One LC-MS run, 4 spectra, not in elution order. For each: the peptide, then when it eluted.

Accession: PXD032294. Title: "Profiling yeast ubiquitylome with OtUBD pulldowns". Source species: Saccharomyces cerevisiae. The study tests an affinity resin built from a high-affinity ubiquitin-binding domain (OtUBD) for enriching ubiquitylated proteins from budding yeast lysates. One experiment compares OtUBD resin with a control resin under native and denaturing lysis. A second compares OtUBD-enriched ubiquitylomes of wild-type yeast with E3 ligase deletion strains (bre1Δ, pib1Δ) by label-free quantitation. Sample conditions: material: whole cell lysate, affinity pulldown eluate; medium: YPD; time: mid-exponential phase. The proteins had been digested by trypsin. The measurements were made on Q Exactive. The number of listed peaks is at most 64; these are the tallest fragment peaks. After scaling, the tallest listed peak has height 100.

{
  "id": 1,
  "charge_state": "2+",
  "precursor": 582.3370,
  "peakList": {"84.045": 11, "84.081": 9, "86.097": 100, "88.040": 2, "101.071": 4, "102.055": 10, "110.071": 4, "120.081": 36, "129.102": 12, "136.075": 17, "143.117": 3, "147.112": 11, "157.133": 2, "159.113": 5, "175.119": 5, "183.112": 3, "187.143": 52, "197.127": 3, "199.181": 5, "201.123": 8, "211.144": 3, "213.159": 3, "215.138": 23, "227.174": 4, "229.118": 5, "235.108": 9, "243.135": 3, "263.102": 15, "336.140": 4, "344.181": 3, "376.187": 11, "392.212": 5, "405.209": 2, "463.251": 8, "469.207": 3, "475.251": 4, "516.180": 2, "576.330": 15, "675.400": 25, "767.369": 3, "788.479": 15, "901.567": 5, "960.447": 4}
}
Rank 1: FDILVLATGSK
Match confidence: secure
Ion assignments: K-NH3 immonium 84.081 | L/I immonium 86.097 | D immonium 88.040 | F immonium 120.081 | y1-H2O 129.102 | y1 147.112 | int. IL-CO 199.181 | int. DI-CO 201.123 | int. LV 213.159 | int. IL 227.174 | int. DI 229.118 | a2 235.108 | b2 263.102 | b3 376.187 | y4 392.212 | y5 463.251 | y6 576.330 | y7 675.400 | y8 788.479 | y9 901.567
Eluted at 141.0 min

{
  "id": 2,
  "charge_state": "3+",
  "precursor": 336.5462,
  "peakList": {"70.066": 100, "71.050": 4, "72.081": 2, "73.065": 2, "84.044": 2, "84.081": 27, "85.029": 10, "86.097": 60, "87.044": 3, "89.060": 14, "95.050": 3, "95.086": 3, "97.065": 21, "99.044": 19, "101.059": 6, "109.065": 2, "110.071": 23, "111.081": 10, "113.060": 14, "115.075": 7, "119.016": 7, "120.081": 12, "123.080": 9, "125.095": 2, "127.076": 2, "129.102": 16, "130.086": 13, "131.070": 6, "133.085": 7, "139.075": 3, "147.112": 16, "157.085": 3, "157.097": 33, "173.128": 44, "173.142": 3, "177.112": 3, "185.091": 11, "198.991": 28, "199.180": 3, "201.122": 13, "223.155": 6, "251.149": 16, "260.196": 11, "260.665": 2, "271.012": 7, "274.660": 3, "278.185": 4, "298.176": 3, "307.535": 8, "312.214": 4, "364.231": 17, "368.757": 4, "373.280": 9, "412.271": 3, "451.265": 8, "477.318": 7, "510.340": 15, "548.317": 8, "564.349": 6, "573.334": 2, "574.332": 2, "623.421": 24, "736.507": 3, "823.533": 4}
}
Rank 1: SPSILHILK
Match confidence: secure
Ion assignments: P immonium 70.066 | K-NH3 immonium 84.081 | L/I immonium 86.097 | H immonium 110.071 | y1-H2O 129.102 | y1-NH3 130.086 | y1 147.112 | a2 157.097 | int. SI-CO 173.128 | b2 185.091 | int. SI 201.122 | int. LH-CO 223.155 | int. LH 251.149 | y2 260.196 | int. PSI 298.176 | y8^3+ 307.535 | y5^2+ 312.214 | int. ILH 364.231 | y6^2+ 368.757 | y3 373.280 | y7^2+ 412.271 | int. SILH 451.265 | int. ILHI 477.318 | y4 510.340 | int. PSILH 548.317 | y5 623.421 | y6 736.507 | y7 823.533
Eluted at 98.8 min

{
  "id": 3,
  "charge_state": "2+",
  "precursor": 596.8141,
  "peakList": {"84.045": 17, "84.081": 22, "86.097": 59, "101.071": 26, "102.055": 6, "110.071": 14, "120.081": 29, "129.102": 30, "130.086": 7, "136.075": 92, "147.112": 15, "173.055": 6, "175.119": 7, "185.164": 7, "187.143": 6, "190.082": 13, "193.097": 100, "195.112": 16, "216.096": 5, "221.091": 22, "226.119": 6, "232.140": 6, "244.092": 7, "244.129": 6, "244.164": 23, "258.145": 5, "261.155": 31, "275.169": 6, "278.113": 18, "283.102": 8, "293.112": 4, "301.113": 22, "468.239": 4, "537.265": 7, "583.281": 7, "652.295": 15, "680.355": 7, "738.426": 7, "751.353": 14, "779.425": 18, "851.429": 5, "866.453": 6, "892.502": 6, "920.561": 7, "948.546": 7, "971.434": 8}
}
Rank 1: DGQLVEYIQK
Match confidence: secure
Ion assignments: E-H2O immonium 84.045 | K-NH3 immonium 84.081 | L/I immonium 86.097 | Q immonium 101.071 | E immonium 102.055 | y1-H2O 129.102 | y1-NH3 130.086 | Y immonium 136.075 | y1 147.112 | b2 173.055 | y2-NH3 258.145 | y2 275.169 | b3-H2O 283.102 | b3 301.113 | y5 680.355 | y6 779.425 | y7 892.502
Eluted at 83.2 min

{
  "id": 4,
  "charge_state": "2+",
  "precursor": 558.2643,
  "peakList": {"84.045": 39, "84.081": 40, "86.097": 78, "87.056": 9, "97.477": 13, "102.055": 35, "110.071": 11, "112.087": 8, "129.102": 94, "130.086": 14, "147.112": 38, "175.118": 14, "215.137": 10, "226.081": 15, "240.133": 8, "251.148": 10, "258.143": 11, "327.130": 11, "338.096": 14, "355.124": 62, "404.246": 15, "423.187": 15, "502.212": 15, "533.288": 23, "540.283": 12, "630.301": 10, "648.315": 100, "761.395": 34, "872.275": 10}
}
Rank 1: [Gln->pyro-Glu]-QNEIDEKEK
Match confidence: secure
Ion assignments: a1 84.045 | K-NH3 immonium 84.081 | L/I immonium 86.097 | N immonium 87.056 | E immonium 102.055 | y1-H2O 129.102 | y1-NH3 130.086 | y1 147.112 | b2 226.081 | y2-H2O 258.143 | a3 327.130 | b3-NH3 338.096 | b3 355.124 | y3 404.246 | int. DEKE 502.212 | y4 533.288 | y5-H2O 630.301 | y5 648.315 | y6 761.395
Eluted at 31.1 min